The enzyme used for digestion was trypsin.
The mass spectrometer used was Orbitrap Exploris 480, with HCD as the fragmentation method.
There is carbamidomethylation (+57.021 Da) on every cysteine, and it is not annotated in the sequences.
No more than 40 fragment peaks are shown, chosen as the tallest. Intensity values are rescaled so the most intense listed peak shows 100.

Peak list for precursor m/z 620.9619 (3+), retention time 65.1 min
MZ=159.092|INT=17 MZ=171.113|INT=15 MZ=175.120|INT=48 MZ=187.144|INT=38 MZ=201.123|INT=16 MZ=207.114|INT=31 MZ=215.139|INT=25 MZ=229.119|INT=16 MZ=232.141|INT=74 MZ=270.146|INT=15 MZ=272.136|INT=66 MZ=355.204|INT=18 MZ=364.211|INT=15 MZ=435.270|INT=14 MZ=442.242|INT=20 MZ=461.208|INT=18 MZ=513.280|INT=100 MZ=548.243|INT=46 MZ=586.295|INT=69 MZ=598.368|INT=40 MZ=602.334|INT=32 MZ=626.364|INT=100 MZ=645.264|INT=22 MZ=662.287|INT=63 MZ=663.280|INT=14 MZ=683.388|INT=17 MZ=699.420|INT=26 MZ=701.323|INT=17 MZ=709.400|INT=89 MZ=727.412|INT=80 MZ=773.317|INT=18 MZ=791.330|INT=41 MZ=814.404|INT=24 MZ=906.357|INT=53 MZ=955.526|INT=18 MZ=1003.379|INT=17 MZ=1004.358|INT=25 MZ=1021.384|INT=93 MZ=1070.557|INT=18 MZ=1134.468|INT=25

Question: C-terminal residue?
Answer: R, arginine.

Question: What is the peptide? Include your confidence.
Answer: RDGLALTLDDENSNDGR (99%)

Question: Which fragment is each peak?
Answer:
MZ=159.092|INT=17[none] MZ=171.113|INT=15[GL internal] MZ=175.120|INT=48[y1] MZ=187.144|INT=38[LT-CO internal] MZ=201.123|INT=16[LD-CO internal] MZ=207.114|INT=31[none] MZ=215.139|INT=25[LT internal] MZ=229.119|INT=16[LD internal] MZ=232.141|INT=74[y2] MZ=270.146|INT=15[none] MZ=272.136|INT=66[b2] MZ=355.204|INT=18[b7-H2O^2] MZ=364.211|INT=15[b7^2] MZ=435.270|INT=14[none] MZ=442.242|INT=20[b4] MZ=461.208|INT=18[y4] MZ=513.280|INT=100[b5] MZ=548.243|INT=46[y5] MZ=586.295|INT=69[none] MZ=598.368|INT=40[a6] MZ=602.334|INT=32[none] MZ=626.364|INT=100[b6] MZ=645.264|INT=22[y6-NH3] MZ=662.287|INT=63[y6] MZ=663.280|INT=14[none] MZ=683.388|INT=17[none] MZ=699.420|INT=26[a7] MZ=701.323|INT=17[y13-H2O^2] MZ=709.400|INT=89[b7-H2O] MZ=727.412|INT=80[b7] MZ=773.317|INT=18[y7-H2O] MZ=791.330|INT=41[y7] MZ=814.404|INT=24[none] MZ=906.357|INT=53[y8] MZ=955.526|INT=18[b9] MZ=1003.379|INT=17[y9-H2O] MZ=1004.358|INT=25[y9-NH3] MZ=1021.384|INT=93[y9] MZ=1070.557|INT=18[b10] MZ=1134.468|INT=25[y10]

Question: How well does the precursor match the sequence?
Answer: Compared with the calculated m/z (620.9609), the error amounts to +1.6 ppm.

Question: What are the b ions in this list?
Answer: b2, b4, b5, b6, b7, b9 and b10.